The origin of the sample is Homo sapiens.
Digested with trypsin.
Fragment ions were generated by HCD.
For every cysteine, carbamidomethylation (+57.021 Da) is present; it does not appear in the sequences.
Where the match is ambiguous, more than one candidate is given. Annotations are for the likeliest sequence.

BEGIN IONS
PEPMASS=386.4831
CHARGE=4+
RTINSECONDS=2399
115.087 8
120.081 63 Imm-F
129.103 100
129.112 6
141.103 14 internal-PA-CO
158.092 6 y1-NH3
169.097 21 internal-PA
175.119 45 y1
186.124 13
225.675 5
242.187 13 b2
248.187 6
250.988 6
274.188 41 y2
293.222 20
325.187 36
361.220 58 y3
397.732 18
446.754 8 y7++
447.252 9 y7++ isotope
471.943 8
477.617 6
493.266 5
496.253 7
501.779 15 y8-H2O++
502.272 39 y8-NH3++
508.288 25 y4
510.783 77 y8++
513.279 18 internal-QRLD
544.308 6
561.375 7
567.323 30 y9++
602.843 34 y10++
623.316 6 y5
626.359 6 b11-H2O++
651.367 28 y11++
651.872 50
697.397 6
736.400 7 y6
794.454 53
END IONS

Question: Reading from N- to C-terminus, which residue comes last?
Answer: Arginine, i.e. R.

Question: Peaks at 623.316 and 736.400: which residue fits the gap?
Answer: The step is 113.084; leucine or isoleucine (L/I) has residue mass 113.084 and matches it.

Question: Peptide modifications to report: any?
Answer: None.

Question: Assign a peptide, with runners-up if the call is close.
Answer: LKPALQRLDFSVR
Confidence: 99%

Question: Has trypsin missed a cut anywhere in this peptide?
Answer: Yes, 1: after R7.

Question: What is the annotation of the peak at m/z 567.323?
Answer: Ion y9++ is the peak at m/z 567.323: the last 9 residues (LQRLDFSVR), charge 2+.